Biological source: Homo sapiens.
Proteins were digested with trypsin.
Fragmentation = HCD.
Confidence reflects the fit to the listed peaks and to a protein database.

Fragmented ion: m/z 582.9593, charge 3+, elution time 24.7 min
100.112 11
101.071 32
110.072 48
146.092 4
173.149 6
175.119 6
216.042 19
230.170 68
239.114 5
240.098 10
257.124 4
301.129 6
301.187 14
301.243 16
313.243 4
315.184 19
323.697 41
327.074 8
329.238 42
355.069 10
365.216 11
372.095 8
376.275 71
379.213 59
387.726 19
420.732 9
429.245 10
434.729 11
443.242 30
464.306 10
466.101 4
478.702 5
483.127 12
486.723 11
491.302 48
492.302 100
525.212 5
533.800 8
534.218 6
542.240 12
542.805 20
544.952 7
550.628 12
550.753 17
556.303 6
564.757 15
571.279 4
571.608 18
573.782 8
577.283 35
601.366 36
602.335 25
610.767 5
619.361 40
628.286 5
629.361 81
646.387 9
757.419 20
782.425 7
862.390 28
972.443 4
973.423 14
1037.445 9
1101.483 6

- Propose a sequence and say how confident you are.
  [TMT6plex]-VYHQQY[Phospho]QDK[TMT6plex]
Conf.: confident, 99%
Next best: none close

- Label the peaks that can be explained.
  376.28,y1 +K[TMT6plex]
491.30,y2 +D
619.36,y3 +Q
862.39,y4 +Y[Phospho]
628.29,y7^2 +HQQ
329.24,b1 +[TMT6plex]-V
492.30,b2 +Y
629.36,b3 +H
315.18,b3^2
757.42,b4 +Q
379.21,b4^2
443.24,b5^2 +Q
564.76,b6^2 +Y[Phospho]
602.34,y3-NH3
972.44,y5-H2O
973.42,y5-NH3
486.72,y5-H2O^2
1101.48,y6-NH3
550.75,y6-H2O^2
434.73,b5-NH3^2
301.24,a1
464.31,a2
601.37,a3
577.28,precursor-NH3^3
257.12,internal QQ
301.13,internal YH
372.10,internal QY[Phospho]
101.07,Q immonium
110.07,H immonium
216.04,Y(ph) immonium
230.17,cleaved tag